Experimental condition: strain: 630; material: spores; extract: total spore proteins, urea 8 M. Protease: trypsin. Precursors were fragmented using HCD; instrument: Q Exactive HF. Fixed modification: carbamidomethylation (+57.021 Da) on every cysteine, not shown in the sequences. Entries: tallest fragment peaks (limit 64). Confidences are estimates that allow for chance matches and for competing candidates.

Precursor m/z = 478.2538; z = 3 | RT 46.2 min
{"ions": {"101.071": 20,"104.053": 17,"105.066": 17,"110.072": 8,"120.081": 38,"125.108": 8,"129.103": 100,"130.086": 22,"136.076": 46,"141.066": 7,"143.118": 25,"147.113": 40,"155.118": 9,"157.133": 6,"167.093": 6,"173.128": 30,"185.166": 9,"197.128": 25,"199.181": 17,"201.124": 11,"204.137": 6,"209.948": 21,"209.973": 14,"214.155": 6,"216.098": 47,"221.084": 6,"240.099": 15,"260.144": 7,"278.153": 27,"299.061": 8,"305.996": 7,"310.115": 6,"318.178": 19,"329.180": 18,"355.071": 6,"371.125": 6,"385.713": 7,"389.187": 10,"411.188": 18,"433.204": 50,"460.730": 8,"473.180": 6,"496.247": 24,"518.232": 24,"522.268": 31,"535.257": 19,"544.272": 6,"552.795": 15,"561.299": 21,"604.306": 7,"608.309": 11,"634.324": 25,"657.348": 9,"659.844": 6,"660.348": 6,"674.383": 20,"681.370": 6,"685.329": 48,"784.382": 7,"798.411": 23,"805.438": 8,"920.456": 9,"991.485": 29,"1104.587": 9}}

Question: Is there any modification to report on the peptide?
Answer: No reportable modification.

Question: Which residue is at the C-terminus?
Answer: K (lysine).

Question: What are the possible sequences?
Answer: LSQIADMIKDGNK (confident)

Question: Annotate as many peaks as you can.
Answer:
* 147.113 = y1
* 318.178 = y3
* 433.204 = y4
* 561.299 = y5
* 674.383 = y6
* 805.438 = y7
* 920.456 = y8
* 460.730 = y8++
* 991.485 = y9
* 496.247 = y9++
* 1104.587 = y10
* 552.795 = y10++
* 660.348 = y12++
* 201.124 = b2
* 329.180 = b3
* 129.103 = y1-H2O
* 130.086 = y1-NH3
* 544.272 = y5-NH3
* 657.348 = y6-NH3
* 608.309 = y11-NH3++
* 173.128 = a2
* 101.071 = Imm-Q
* 104.053 = Imm-M

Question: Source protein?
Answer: Uridine kinase (CD630_05570, Q189A1), residues 277 to 289.